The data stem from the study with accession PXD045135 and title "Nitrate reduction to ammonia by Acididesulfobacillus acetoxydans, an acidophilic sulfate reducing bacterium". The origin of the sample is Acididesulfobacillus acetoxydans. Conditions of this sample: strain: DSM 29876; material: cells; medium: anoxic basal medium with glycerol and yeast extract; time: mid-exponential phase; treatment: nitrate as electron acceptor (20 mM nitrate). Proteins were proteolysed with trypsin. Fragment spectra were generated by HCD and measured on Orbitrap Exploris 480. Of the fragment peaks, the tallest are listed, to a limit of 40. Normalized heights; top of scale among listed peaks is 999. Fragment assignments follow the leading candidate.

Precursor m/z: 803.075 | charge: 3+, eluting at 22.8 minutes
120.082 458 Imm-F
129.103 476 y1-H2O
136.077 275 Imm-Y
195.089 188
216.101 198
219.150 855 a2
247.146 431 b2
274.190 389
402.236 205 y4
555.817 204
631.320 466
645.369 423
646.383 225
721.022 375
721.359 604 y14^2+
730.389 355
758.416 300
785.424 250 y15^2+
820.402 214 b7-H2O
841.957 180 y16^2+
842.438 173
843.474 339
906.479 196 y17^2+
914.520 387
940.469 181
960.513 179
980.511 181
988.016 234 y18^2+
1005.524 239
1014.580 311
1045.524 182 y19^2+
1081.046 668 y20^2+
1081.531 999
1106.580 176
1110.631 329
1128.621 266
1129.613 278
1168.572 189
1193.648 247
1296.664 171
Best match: FVADYEIKFGESHGEKPAPTGK (good)
Mods: none
Calculated mass: 2406.1856 Da
Matched intensity: 40%
Cleavages seen: 8 of 21
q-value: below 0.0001
From protein: Ferredoxin-NADP+ reductase (DEACI_2509, A0A8S0VXP4)
Residues: 119-140
Protein's organism: Acididesulfobacillus acetoxydans
Neutral mass: 2406.203 Da
Probable second peptide in the scan: GGTYPEHVVIDKPVALVGQGDVR, 3+, precursor 802.77. Ions: 216.101 b3, 274.190 y2, 631.320 y6, 730.389 y7, 843.474 y8, 914.520 y9, 940.469 b9, 1110.631 y11, 1168.572 b11